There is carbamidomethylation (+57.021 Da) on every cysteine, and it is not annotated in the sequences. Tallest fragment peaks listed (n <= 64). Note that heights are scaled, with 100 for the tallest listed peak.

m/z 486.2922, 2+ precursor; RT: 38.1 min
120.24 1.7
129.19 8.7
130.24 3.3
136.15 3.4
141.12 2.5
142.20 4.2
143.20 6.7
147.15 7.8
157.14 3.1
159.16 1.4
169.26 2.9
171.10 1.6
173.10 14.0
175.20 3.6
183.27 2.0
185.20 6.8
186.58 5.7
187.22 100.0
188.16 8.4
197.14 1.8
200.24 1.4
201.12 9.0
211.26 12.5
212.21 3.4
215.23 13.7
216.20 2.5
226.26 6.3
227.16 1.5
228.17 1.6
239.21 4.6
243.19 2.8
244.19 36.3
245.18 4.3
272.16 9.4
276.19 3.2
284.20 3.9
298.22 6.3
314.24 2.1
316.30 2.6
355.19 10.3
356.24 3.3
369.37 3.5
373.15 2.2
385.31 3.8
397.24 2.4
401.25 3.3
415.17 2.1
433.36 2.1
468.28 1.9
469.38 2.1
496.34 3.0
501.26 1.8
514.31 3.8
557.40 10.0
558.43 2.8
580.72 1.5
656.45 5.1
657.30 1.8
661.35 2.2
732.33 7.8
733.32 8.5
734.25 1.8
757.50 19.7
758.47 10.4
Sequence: TLTVALEPK
Posterior probability: 0.99
Could also be: none in contention
Formula: C44H78N10O14; Monoisotopic mass: 970.5699 Da; Precursor mass error: -0.1 ppm; Observed mass: 970.570 Da
Labelled peaks: [(147.15, "y1"), (244.19, "y2"), (557.40, "y5"), (656.45, "y6"), (757.50, "y7"), (215.23, "b2"), (316.30, "b3"), (129.19, "y1-H2O"), (226.26, "y2-H2O"), (355.19, "y3-H2O"), (197.14, "b2-H2O"), (298.22, "b3-H2O"), (397.24, "b4-H2O"), (187.22, "a2"), (558.43, "y5 M+1"), (657.30, "y6 M+1"), (758.47, "y7 M+1")]

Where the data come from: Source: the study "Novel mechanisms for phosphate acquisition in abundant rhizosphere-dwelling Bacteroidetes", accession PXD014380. The sample is from Flavobacterium sp. 316. Digestion was done with trypsin. The data come from Orbitrap Fusion ETD. MS2 resolution: low (0.5 m/z tolerance).